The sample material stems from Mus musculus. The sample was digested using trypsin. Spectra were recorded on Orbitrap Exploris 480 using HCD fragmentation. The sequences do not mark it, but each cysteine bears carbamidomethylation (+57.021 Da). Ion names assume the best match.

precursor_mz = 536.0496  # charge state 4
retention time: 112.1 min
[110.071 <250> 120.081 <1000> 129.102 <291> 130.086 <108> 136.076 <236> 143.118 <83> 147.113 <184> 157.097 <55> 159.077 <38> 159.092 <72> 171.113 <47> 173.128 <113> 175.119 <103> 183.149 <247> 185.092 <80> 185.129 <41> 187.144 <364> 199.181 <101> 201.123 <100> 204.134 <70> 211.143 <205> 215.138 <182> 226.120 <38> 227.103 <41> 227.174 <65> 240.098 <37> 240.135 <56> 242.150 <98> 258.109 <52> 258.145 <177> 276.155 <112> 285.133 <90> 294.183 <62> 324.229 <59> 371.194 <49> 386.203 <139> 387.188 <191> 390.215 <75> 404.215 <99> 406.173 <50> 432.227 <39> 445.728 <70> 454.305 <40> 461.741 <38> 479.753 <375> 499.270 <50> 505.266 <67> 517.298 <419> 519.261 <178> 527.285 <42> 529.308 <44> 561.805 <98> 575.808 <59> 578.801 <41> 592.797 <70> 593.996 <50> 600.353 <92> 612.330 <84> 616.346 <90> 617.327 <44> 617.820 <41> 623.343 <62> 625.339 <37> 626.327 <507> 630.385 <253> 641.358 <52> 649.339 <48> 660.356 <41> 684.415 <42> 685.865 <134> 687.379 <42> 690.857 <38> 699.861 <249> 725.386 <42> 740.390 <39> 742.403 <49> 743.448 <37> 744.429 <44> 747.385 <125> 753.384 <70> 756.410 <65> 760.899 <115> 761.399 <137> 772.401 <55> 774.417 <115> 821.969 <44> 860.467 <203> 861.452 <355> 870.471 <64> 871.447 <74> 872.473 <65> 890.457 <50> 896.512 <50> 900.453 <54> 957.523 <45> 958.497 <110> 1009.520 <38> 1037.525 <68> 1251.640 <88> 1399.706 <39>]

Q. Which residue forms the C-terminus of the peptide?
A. K, lysine.

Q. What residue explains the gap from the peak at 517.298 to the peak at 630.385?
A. The gap amounts to 113.087; the matching residue is leucine or isoleucine (L/I) at residue mass 113.084.

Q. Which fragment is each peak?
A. 147.113 -> y1 +K, 276.155 -> y2 +E, 404.215 -> y3 +Q, 517.298 -> y4 +L, 630.385 -> y5 +I, 623.343 -> y10²⁺, 821.969 -> y13²⁺ +QLR, 593.996 -> y14³⁺ +H, 215.138 -> b2 +TL, 499.270 -> b4 +FH, 896.512 -> b7 +QLR, 561.805 -> b9²⁺ +PE, 1251.640 -> b10 +E, 626.327 -> b10²⁺, 699.861 -> b11²⁺ +F, 756.410 -> b12²⁺ +L, 129.102 -> y1-H2O, 130.086 -> y1-NH3, 258.145 -> y2-H2O, 386.203 -> y3-H2O, 387.188 -> y3-NH3, 617.327 -> b10-H2O²⁺, 617.820 -> b10-NH3²⁺, 690.857 -> b11-H2O²⁺, 187.144 -> a2, 199.181 -> LI-CO internal, 227.103 -> PE internal, 227.174 -> LI internal, 240.098 -> QE-H2O internal, 242.150 -> QL internal, 258.109 -> QE internal, 285.133 -> FH internal, 371.194 -> LQE internal, 110.071 -> imm H, 120.081 -> imm F

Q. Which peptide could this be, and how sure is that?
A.
1. TLFHQLRPEEFLILQEK: confident